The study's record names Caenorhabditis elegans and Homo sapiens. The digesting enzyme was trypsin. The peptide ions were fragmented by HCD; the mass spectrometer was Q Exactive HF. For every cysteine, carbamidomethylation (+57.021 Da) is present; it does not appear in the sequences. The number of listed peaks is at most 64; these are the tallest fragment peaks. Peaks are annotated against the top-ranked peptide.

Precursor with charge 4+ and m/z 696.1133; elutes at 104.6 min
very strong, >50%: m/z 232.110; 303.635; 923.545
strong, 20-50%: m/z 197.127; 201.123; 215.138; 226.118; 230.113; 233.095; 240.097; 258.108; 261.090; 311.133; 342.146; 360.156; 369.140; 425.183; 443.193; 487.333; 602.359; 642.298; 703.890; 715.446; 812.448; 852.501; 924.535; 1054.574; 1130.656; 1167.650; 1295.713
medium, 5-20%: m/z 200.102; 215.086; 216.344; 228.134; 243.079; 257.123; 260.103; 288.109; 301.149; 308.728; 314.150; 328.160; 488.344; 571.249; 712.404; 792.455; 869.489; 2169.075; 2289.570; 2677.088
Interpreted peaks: 487.333 y4, 602.359 y5 +D, 715.446 y6 +L, 852.501 y7 +H, 923.545 y8 +A, 1054.574 y9 +M, 1167.650 y10 +L, 1295.713 y11 +Q, 712.404 y12^2+ +Q, 812.448 y14^2+ +TV, 261.090 b2 +EM, 360.156 b3 +V, 703.890 y12-17^2+, 243.079 b2-18, 342.146 b3-18, 443.193 b4-18, 571.249 b5-18, 642.298 b6-18, 233.095 a2, 197.127 IT-18 internal, 200.102 QA internal, 201.123 VT internal, 215.138 IT internal, 228.134 VQ internal, 230.113 TQ internal, 240.097 QE-18 internal, 257.123 QQ internal, 258.108 QE internal, 301.149 TQA internal, 328.160 QAQ internal
Peptide candidates:
1. EMVTQAQQEITVQQLMAHLDAIRK - 0.99
Modifications: none
Intensity explained: 61%
Cleavages seen: 12 of 23
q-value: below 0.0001
Source protein: Coiled-coil domain-containing protein 90B, mitochondrial (CCDC90B, Q9GZT6)
Protein's organism: Homo sapiens
Stretches of unproven order: E1-M2, T4-I10, T11-V12, A21-K24